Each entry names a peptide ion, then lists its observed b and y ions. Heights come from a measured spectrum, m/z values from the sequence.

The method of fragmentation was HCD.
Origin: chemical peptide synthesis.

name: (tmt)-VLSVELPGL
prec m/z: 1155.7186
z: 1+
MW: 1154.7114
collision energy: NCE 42
Peak, m/e, Intensity, assignment
1, 286.176, 9, y3
2, 329.239, 86, b1
3, 442.323, 58, b2
4, 529.355, 100, b3
5, 628.423, 27, b4
6, 757.466, 31, b5

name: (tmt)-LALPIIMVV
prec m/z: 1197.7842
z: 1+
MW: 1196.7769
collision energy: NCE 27
Peak, m/e, Intensity, assignment
1, 343.254, 6, b1
2, 414.291, 27, b2
3, 527.375, 100, b3
4, 624.428, 4, b4
5, 671.416, 16, y6
6, 737.512, 38, b5
7, 784.500, 5, y7
8, 850.596, 54, b6
9, 855.537, 2, y8
10, 981.637, 47, b7
11, 1080.705, 41, b8

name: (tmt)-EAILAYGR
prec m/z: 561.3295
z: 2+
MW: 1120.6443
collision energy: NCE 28
Peak, m/e, Intensity, assignment
1, 175.119, 76, y1
2, 232.140, 8, y2
3, 359.213, 63, b1
4, 395.204, 9, y3
5, 430.250, 33, b2
6, 466.241, 18, y4
7, 543.334, 71, b3
8, 579.325, 22, y5
9, 656.418, 60, b4
10, 692.409, 24, y6
11, 727.455, 100, b5
12, 763.446, 50, y7
13, 890.518, 23, b6
14, 947.540, 18, b7

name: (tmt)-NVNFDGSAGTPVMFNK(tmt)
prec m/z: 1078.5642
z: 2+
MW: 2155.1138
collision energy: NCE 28
Peak, m/e, Intensity, assignment
1, 344.213, 19, b1
2, 376.276, 18, y1
3, 443.282, 34, b2
4, 490.319, 22, y2
5, 557.324, 22, b3
6, 637.387, 24, y3
7, 704.393, 16, b4
8, 768.428, 25, y4
9, 819.420, 100, b5
10, 876.441, 8, b6
11, 963.473, 16, b7
12, 964.549, 71, y6
13, 1034.510, 23, b8
14, 1065.596, 6, y7
15, 1091.532, 6, b9
16, 1122.618, 19, y8
17, 1192.580, 44, b10
18, 1280.687, 5, y10
19, 1337.708, 68, y11
20, 1388.701, 10, b12
21, 1452.735, 11, y12
22, 1519.741, 5, b13
23, 1599.804, 6, y13
24, 1713.847, 8, y14

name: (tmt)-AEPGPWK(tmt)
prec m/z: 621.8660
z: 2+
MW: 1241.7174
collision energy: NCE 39
Peak, m/e, Intensity, assignment
1, 301.207, 56, b1
2, 358.718, 3, y4^2
3, 376.276, 43, y1
4, 407.245, 4, y5^2
5, 430.250, 100, b2
6, 527.303, 5, b3
7, 562.355, 8, y2
8, 584.324, 18, b4
9, 659.408, 32, y3
10, 681.377, 2, b5
11, 716.429, 24, y4
12, 813.482, 82, y5
13, 867.456, 4, b6
14, 942.525, 6, y6

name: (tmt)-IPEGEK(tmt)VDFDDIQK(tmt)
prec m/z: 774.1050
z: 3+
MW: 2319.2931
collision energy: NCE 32
Peak, m/e, Intensity, assignment
1, 343.254, 100, b1
2, 376.276, 12, y1
3, 504.334, 12, y2
4, 569.350, 6, b3
5, 617.418, 25, y3
6, 663.887, 44, b8^2
7, 732.445, 19, y4
8, 783.451, 6, y9^2
9, 794.935, 12, b10^2
10, 852.448, 25, b11^2
11, 876.483, 12, y11^2
12, 989.530, 88, y13^2
13, 994.541, 19, y6

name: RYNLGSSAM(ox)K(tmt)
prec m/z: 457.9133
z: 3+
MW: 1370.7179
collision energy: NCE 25
Peak, m/e, Intensity, assignment
1, 262.159, 41, y2^2
2, 274.153, 7, b4^2
3, 297.678, 37, y3^2
4, 302.664, 24, b5^2
5, 320.172, 3, b2
6, 341.194, 17, y4^2
7, 346.180, 4, b6^2
8, 376.276, 100, y1
9, 384.710, 5, y5^2
10, 434.215, 28, b3
11, 523.311, 87, y2
12, 547.299, 18, b4
13, 594.348, 24, y3
14, 604.320, 53, b5
15, 681.380, 9, y4
16, 691.352, 30, b6
17, 778.384, 34, b7
18, 849.421, 20, b8